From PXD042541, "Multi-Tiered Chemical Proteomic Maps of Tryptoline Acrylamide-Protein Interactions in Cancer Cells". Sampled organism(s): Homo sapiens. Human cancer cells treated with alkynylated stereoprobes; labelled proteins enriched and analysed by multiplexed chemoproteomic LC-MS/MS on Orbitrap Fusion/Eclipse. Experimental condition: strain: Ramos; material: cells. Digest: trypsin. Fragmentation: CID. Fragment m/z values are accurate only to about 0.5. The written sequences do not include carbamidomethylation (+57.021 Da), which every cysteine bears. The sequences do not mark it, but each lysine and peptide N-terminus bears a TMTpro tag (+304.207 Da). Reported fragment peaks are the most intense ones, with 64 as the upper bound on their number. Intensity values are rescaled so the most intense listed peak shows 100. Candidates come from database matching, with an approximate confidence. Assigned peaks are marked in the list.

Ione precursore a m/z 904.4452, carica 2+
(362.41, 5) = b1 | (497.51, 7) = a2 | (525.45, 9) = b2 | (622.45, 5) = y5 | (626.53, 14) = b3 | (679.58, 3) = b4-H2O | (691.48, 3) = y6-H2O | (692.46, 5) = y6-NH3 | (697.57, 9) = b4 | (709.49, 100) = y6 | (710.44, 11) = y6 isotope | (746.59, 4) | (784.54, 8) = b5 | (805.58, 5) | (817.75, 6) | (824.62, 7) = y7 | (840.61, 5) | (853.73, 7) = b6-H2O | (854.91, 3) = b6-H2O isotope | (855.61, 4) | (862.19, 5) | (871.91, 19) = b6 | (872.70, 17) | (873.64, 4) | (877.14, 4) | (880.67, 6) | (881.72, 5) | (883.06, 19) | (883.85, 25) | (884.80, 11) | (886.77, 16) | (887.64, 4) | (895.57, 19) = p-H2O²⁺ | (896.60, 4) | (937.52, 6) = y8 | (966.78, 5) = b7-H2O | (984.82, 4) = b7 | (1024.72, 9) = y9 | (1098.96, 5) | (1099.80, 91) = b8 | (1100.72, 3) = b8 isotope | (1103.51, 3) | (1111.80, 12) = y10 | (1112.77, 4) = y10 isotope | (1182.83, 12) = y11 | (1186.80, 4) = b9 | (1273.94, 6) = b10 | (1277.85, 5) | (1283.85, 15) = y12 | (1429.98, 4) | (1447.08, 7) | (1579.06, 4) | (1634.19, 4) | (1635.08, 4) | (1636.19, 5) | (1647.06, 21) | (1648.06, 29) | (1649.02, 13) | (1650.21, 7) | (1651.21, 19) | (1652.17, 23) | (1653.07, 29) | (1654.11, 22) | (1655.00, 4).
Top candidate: GYTASSLDSSSSWR 0.99
PTMs: only the fixed ones
Calculated monoisotopic mass: 1806.8709 Da
Bonds covered: 10 of 13
Source protein: Protein TASOR 2 (TASOR2, Q5VWN6)
Location: 2057-2070
Species: Homo sapiens
Measured neutral mass: 1806.876 Da
Residues whose order the peaks leave open: S11-R14